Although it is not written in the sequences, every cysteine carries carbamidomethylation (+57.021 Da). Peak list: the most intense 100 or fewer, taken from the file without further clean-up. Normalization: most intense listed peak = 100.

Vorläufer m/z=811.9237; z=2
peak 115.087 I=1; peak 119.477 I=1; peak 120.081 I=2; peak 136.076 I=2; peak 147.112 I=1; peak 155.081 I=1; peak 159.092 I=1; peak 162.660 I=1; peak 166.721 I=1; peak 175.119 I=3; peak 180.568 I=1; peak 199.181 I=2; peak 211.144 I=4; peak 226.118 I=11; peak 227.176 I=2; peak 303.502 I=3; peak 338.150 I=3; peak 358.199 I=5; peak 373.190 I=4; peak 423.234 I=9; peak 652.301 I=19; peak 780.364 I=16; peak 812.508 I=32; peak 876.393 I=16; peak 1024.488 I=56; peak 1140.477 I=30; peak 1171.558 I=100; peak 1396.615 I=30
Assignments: 120.081 [imm F]; 175.119 [y1]; 199.181 [a2]; 211.144 [internal-IP]; 226.118 [internal-PQ]; 227.176 [b2]; 373.190 [internal-MIQ]; 423.234 [y3]; 652.301 [y6]; 780.364 [y7]; 1024.488 [y9]; 1171.558 [y10]
Best match: IIPQFMIQGGDFTR, probability 0.99
PTMs: none | Molecular formula: C74H115N19O20S | Share of listed intensity explained: 64% | Backbone bonds with an ion: 7 of 13 | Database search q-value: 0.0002 | From protein: Peptidyl-prolyl cis-trans isomerase (CHLRE_06g284900v5, A8J282) | Position in protein: 112-125 | Order not shown by the fragments: P3-Q4, M6-I7, G9-D11, F12-T13

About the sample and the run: Taxon: Chlamydomonas reinhardtii. Conditions of this sample: material: cells, membrane-enriched pellet; treatment: UV-B; time: 16 h; medium: High Salt Medium. Digested with trypsin. The instrument used was Q Exactive HF.